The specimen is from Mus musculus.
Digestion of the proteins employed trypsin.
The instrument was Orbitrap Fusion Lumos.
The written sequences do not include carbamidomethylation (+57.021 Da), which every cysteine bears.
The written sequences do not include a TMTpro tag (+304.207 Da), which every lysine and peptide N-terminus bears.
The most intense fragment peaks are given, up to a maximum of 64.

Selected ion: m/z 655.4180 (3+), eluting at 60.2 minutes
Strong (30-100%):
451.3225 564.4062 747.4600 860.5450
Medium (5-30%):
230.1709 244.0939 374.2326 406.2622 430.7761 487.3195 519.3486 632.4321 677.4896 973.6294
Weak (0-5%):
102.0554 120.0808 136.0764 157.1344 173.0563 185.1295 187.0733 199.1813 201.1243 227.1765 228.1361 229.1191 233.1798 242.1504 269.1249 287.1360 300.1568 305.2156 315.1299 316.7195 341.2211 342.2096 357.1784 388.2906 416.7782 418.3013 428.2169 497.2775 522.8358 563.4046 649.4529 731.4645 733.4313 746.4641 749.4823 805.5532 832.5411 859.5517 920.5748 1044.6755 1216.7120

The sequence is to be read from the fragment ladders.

The 3+ precursor ion, m/z 655.4180, has neutral mass 1963.232 Da.

y ions read from the C-terminal end; the starting point is water plus a proton (19.018):
y1 451.3225: +432.3047 = K(+304.21)
y2 564.4062: +113.0837 = L/I
y3 677.4896: +113.0834 = L/I
y(n) 805.5532: +128.0636 = tentatively Q, or A + G, order unknown
y(n) 920.5748: +115.0216 = D
Gap from the last y ion to MH+: 1043.66 = a gap, left open

b fragments, read from the N-terminus, starting with one proton (1.007):
b1 406.2622: +405.2549 = T with the terminal +304.21
b2 519.3486: +113.0864 = L/I
b3 632.4321: +113.0835 = L/I
b4 747.4600: +115.0279 = D
b5 860.5450: +113.0850 = L/I
b6 973.6294: +113.0844 = L/I
b7 1044.6755: +71.0461 = A
b9 1216.7120: +172.0365 = tentatively D + G, order unknown

Between the cleavages of b 1216.7120 and y 805.5532, by the precursor mass: 57.02 = G
Between the cleavages of b 1216.7120 and y 677.4896, by the precursor mass: 71.05 = A

The peptide assignment is TLLDILADGAILK, for which the calculated mass is 1963.221 Da. Telling L from I takes more than these masses.

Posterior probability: 0.99
Ions assigned: [(747.4600, "b4"), (860.5450, "b5"), (564.4062, "y2"), (451.3225, "y1"), (519.3486, "b2"), (677.4896, "y3"), (632.4321, "b3"), (244.0939, "internal ADG"), (973.6294, "b6"), (406.2622, "b1"), (805.5532, "y5"), (185.1295, "internal LA"), (300.1568, "internal LAD"), (229.1191, "internal LD"), (199.1813, "internal LL-CO"), (305.2156, "tag ion"), (920.5748, "y6"), (357.1784, "internal LADG"), (201.1243, "internal LD-CO"), (157.1344, "internal LA-CO"), (315.1299, "internal ADGA"), (1216.7120, "b9"), (187.0733, "internal AD"), (173.0563, "internal DG"), (1044.6755, "b7"), (227.1765, "internal LL"), (242.1504, "internal GAI")]